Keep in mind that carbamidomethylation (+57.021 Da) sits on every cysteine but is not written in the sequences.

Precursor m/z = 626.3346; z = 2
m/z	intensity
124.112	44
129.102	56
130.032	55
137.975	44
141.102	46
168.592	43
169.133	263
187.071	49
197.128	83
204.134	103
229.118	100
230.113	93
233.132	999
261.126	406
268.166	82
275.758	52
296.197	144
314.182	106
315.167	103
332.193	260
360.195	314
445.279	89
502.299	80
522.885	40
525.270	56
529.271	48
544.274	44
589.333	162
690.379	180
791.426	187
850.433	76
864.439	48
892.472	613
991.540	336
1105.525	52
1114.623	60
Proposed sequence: M[+15.9949]IVTTTSGIQGK
ID confidence: 99%
Mods: oxidation on M1 | Formula: C52H94N14O19S | Error: +0.5 ppm | Backbone bonds with an ion: 9 of 11 | Precursor neutral mass: 1250.655 Da | Residues the ladder does not order: M1-I2, G11-K12
Identified fragments:
124.112	44	?
129.102	56	y1-H2O
130.032	55	?
137.975	44	?
141.102	46	?
168.592	43	?
169.133	263	?
187.071	49	?
197.128	83	b2-CH4SO
204.134	103	y2
229.118	100	?
230.113	93	?
233.132	999	a2
261.126	406	b2
268.166	82	?
275.758	52	?
296.197	144	b3-CH4SO
314.182	106	y3-H2O
315.167	103	y3-NH3
332.193	260	y3
360.195	314	b3
445.279	89	y4
502.299	80	y5
522.885	40	?
525.270	56	?
529.271	48	?
544.274	44	b5-H2O
589.333	162	y6
690.379	180	y7
791.426	187	y8
850.433	76	?
864.439	48	?
892.472	613	y9
991.540	336	y10
1105.525	52	?
1114.623	60	?

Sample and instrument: Proteins were subjected to digestion with trypsin. For these measurements the instrument was Q Exactive HF and fragmentation was done by HCD.